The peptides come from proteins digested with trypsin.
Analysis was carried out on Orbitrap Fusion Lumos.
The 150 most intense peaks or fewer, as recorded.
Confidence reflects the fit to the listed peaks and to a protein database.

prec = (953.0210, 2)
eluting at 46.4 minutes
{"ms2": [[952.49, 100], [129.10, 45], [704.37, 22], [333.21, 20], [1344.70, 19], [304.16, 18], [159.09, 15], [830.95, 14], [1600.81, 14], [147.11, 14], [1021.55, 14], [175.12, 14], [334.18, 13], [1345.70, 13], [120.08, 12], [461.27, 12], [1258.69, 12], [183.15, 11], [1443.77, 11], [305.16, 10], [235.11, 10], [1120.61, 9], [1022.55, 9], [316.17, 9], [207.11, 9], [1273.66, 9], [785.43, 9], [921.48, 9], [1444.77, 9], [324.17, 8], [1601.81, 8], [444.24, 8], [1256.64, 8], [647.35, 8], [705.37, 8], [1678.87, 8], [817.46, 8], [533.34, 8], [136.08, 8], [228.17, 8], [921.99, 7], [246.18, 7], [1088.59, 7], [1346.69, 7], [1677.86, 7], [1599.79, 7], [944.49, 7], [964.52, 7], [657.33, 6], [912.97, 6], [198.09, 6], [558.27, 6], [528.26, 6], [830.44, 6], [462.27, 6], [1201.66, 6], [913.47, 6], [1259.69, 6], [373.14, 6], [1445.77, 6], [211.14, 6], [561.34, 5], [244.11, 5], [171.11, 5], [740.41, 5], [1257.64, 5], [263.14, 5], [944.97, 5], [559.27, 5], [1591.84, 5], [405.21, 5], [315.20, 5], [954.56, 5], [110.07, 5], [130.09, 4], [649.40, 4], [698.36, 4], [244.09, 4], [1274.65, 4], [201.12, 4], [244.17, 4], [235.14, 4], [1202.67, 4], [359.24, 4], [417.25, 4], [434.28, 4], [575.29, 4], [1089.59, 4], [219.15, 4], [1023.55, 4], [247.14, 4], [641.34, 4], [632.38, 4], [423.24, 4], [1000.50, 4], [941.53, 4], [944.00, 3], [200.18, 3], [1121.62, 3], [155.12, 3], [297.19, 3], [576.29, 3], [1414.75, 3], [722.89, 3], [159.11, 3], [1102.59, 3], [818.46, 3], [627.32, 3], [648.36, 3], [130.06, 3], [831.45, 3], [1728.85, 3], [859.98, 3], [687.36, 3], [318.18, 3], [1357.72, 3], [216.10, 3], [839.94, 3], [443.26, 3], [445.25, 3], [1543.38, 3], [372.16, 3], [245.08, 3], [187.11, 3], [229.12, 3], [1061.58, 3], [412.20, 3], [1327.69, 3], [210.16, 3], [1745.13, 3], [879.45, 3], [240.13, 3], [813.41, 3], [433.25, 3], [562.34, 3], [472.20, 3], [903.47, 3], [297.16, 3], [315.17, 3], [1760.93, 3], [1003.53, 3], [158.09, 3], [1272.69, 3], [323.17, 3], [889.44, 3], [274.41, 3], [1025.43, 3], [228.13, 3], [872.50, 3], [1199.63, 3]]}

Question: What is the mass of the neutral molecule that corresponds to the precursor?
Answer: (m/z − 1.00728) × 2 = 1904.027 Da.

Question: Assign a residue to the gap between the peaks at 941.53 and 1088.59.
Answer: The gap is 147.06, which matches phenylalanine (F), residue mass 147.07.

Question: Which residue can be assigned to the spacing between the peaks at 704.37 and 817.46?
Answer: A gap of 113.09 fits leucine or isoleucine (L/I), residue mass 113.08.

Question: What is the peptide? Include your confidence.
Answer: KVSFVAH[Oxidation]VGFLGWQSVK - 0.90

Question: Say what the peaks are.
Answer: 129.10 -> y1-H2O, 704.37 -> y6, 333.21 -> y3, 1344.70 -> y12, 159.09 -> W immonium, 147.11 -> y1, 1021.55 -> y9, 334.18 -> int(VSF), 1345.70 -> y12 iso1, 120.08 -> F immonium, 461.27 -> y4, 1258.69 -> b12, 1443.77 -> y13, 235.11 -> int(SF), 1120.61 -> y10, 1022.55 -> y9 iso1, 316.17 -> int(VSF-H2O), 207.11 -> int(SF-CO), 1273.66 -> y11, 785.43 -> b7, 1444.77 -> y13 iso1, 324.17 -> int(VAH[Oxidation]), 444.24 -> y4-NH3, 1256.64 -> y11-NH3, 647.35 -> y5, 705.37 -> y6 iso1, 1678.87 -> y15 iso1, 817.46 -> y7, 533.34 -> a5, 228.17 -> b2, 246.18 -> y2, 1088.59 -> b10, 1677.86 -> y15, 964.52 -> y8, 198.09 -> int(QS-H2O), 462.27 -> y4 iso1, 1201.66 -> b11, 1259.69 -> b12 iso1, 1445.77 -> y13 iso2, 211.14 -> b2-NH3, 561.34 -> b5, 244.11 -> int(GW), 171.11 -> int(VA), 1257.64 -> y11-NH3 iso1, 405.21 -> int(SFVA), 315.20 -> b3, 110.07 -> H immonium, 130.09 -> y1-NH3, 1202.67 -> b11 iso1, 417.25 -> int(VGFL), 1089.59 -> b10 iso1, 219.15 -> int(FV-CO), 1023.55 -> y9 iso2, 247.14 -> int(FV), 632.38 -> b6, 423.24 -> int(VAH[Oxidation]V), 941.53 -> b9, 200.18 -> a2, 1121.62 -> y10 iso1, 297.19 -> b3-H2O, 722.89 -> b13^2+, 159.11 -> int(VS-CO), 1102.59 -> y10-H2O, 818.46 -> y7 iso1, 648.36 -> y5 iso1, 318.18 -> int(FVA), 216.10 -> int(QS), 443.26 -> y4-H2O, 445.25 -> y4-NH3 iso1, 372.16 -> int(GWQ), 187.11 -> int(VS), 1327.69 -> y12-NH3, 210.16 -> b2-H2O, 433.25 -> int(VSFV), 562.34 -> b5 iso1, 297.16 -> int(QSV-H2O), 315.17 -> int(QSV), 1003.53 -> y9-H2O

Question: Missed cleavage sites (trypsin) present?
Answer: Yes, 1: after K1.

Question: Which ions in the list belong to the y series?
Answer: y1, y2, y3, y4, y5, y6, y7, y8, y9, y10, y11, y12, y13 and y15.

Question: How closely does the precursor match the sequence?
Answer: The mass error is -1.8 ppm, as the calculated m/z is 953.0227.

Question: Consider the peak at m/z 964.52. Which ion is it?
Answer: m/z 964.52 = y8; the last 8 residues (FLGWQSVK), charge 1+.